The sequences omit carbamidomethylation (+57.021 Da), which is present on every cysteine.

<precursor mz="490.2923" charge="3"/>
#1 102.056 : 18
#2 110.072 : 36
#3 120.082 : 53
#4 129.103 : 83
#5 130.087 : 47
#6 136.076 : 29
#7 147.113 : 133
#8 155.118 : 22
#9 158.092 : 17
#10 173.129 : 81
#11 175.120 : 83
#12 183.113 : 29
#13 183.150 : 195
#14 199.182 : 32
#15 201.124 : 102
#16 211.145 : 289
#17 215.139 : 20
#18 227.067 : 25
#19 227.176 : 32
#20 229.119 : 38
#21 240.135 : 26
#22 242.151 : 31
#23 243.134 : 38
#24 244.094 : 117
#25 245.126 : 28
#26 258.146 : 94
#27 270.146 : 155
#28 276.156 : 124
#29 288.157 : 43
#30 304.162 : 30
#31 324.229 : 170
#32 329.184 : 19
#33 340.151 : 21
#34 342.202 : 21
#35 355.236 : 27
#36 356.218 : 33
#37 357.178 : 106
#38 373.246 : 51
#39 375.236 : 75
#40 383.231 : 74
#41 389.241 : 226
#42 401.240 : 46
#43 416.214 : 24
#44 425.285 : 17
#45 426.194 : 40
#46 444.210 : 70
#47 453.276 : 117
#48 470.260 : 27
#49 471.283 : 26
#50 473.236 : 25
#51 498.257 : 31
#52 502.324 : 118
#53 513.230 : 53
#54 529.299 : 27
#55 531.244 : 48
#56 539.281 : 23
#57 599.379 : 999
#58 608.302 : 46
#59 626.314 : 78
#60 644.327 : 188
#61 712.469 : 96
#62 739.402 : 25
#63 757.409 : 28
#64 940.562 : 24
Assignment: ISSIQDLLPLLEK - 99%
Formula: C67H117N15O21
Monoisotopic mass: 1467.8548 Da
Precursor error: +0.2 ppm
Intensity explained: 84%
Taxon: Streptomyces rimosus
Observed mass: 1467.855 Da
Order not shown by the fragments: I1-S2
Peak labels: 599.379 is y5 | 211.145 is LP internal | 389.241 is y3 | 183.150 is LP-CO internal | 644.327 is b6 | 324.229 is LLP internal | 270.146 is b3-H2O | 147.113 is y1 | 276.156 is y2 | 502.324 is y4 | 244.094 is QD internal | 453.276 is PLLE internal | 357.178 is IQD internal | 201.124 is b2 | 712.469 is y6 | 258.146 is y2-H2O | 129.103 is y1-H2O | 173.129 is a2 | 626.314 is b6-H2O | 383.231 is b4-H2O | 444.210 is SIQD internal | 373.246 is a4 | 130.087 is y1-NH3 | 401.240 is b4 | 288.157 is b3 | 243.134 is LE internal | 229.119 is DL internal | 356.218 is LLE internal | 227.176 is LL internal | 199.182 is LL-CO internal | 242.151 is IQ internal | 183.113 is b2-H2O | 757.409 is b7 | 529.299 is b5 | 470.260 is IQDL internal | 739.402 is b7-H2O | 416.214 is SSIQ internal | 342.202 is DLL internal | 215.139 is LE-CO internal | 329.184 is SIQ internal | 102.056 is Imm-E

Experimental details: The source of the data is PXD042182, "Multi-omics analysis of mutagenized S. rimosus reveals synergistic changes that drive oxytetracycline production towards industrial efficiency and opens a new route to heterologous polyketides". Species sampled: Streptomyces rimosus subsp. rimosus. Proteolysis: trypsin. Which instrument? Q Exactive HF. Fragments with a clear isotope pattern were recalculated as singly charged ions.